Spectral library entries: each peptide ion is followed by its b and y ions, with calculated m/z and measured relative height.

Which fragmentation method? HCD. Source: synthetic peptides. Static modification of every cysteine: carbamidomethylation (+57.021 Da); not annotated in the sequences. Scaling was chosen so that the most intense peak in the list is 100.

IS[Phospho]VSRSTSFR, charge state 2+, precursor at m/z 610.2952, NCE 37
175.119	100	y1
322.187	8	y2
377.204	7	y6²⁺
409.219	12	y3
420.720	13	y7²⁺
470.254	19	y8²⁺
510.267	24	y4
597.299	66	y5
840.432	2	y7

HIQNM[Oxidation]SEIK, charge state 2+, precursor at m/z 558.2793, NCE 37
147.113	100	y1
251.150	74	b2
260.197	39	y2
320.647	14	b5²⁺
379.209	11	b3
389.239	5	y3
476.271	11	y4
493.252	15	b4
623.307	5	y5
640.287	11	b5
727.319	17	b6
737.350	6	y6
856.362	24	b7
865.408	14	y7
978.492	14	y8

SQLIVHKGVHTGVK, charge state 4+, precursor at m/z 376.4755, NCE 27
147.113	26	y1
181.108	1	y5³⁺
202.629	3	y4²⁺
216.098	50	b2
246.181	4	y2
271.158	7	y5²⁺
303.203	11	y3
320.692	5	y6²⁺
321.523	10	y9³⁺
329.182	100	b3
349.203	12	y7²⁺
354.545	22	y10³⁺
392.240	28	y11³⁺
404.250	30	y4
413.251	36	y8²⁺
429.935	34	y12³⁺
442.266	46	b4
481.780	87	y9²⁺
531.314	100	y10²⁺
541.309	12	y5
550.322	35	b10²⁺
587.856	31	y11²⁺
640.378	64	y6
644.398	1	y12²⁺
697.399	42	y7
825.494	36	y8
962.553	3	y9

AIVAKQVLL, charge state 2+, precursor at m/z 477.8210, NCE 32
132.102	49	y1
185.128	99	b2
245.186	28	y2
284.197	32	b3
355.234	14	b4
472.313	7	y4
483.329	19	b5
600.408	29	y5
611.388	71	b6
671.445	42	y6
710.456	100	b7
770.513	58	y7
823.540	14	b8

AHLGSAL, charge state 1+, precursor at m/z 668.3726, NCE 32
209.103	100	b2
322.187	62	b3
379.209	13	b4
460.277	15	y5
466.241	16	b5
537.278	17	b6
597.336	16	y6

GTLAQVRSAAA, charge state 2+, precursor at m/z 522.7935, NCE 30
159.076	20	b2
161.092	23	y2
272.160	16	b3
319.161	1	y4
343.198	18	b4
351.698	4	y7²⁺
363.716	4	b7²⁺
387.217	3	y8²⁺
407.233	2	b8²⁺
442.751	4	b9²⁺
443.759	6	y9²⁺
471.256	3	b5
475.262	33	y5
478.270	3	b10²⁺
570.325	4	b6
574.331	47	y6
702.389	85	y7
726.426	11	b7
773.426	100	y8
813.458	3	b8
884.495	16	b9
886.510	23	y9
955.532	4	b10

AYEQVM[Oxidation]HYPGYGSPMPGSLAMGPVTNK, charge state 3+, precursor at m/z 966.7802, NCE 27
147.113	4	y1
235.108	7	b2
261.156	5	y2
362.203	10	y3
364.150	3	b3
492.209	3	b4
558.325	11	y5
586.311	100	y12²⁺
591.277	4	b5
596.758	5	b10²⁺
615.346	28	y6
651.831	5	y13²⁺
678.290	7	b11²⁺
700.357	26	y14²⁺
706.801	7	b12²⁺
738.313	2	b6
743.873	6	y15²⁺
746.387	22	y7
750.317	15	b13²⁺
798.843	10	b14²⁺
817.424	23	y8
853.916	3	y17²⁺
864.363	8	b15²⁺
875.372	4	b7
930.508	9	y9
930.953	7	y19²⁺
1017.540	7	y10
1038.435	33	b8
1041.458	2	b19²⁺
1074.561	9	y11
1076.977	5	b20²⁺
1171.614	93	y12
1192.509	6	b10
1302.654	8	y13
1355.573	8	b11
1399.707	20	y14
1412.594	3	b12
1486.739	3	y15
1499.626	21	b13
1543.761	4	y16
1727.719	13	b15

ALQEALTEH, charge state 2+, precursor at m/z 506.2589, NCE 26
156.077	22	y1
185.128	56	b2
285.119	13	y2
285.648	3	y5²⁺
313.187	29	b3
350.169	3	y6²⁺
386.167	58	y3
414.198	73	y7²⁺
442.230	13	b4
470.740	18	y8²⁺
499.251	37	y4
513.267	10	b5
570.288	60	y5
626.351	3	b6
699.331	100	y6
827.389	86	y7
940.473	1	y8